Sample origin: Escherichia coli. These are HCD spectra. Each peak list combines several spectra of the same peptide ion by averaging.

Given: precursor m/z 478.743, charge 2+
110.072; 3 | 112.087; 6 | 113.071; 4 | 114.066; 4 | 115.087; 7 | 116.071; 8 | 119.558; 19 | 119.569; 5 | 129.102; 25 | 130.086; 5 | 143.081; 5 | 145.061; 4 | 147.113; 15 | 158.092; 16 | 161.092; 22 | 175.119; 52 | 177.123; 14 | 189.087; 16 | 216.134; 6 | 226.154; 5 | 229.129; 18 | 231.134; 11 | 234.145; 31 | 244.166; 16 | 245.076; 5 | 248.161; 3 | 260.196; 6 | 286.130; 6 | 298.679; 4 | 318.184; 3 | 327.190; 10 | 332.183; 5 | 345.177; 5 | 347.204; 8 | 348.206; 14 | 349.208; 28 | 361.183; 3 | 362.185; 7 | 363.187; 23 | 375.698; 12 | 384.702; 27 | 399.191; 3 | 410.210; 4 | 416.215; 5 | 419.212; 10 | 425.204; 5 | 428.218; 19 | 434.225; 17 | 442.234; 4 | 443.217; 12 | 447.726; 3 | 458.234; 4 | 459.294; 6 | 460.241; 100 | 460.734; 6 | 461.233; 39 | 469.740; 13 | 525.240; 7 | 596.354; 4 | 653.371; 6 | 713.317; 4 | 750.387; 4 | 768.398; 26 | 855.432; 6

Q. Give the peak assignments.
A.
imm. H 110.072
y1-18 129.102
y1-17 130.086
y1 147.113
a2 161.092
b2 189.087
y2-18 226.154
y2 244.166
y5^2 298.679
y6-18^2 318.184
y6^2 327.190
y7-18^2 375.698
y7^2 384.702
internal-GHSK 410.210
y8-18^2 419.212
y8^2 428.218
y4 459.294
precursor-18^2 469.740
y5 596.354
y6 653.371
b7 713.317
y7-18 750.387
y7 768.398
y8 855.432

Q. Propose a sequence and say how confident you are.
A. TSN[+0.9840]GHSKPK
Reliability: secure, 99%

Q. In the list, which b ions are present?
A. b2 and b7.

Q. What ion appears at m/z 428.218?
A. The signal at m/z 428.218 is annotated y8^2: the last 8 residues (SNGHSKPK), charge 2+.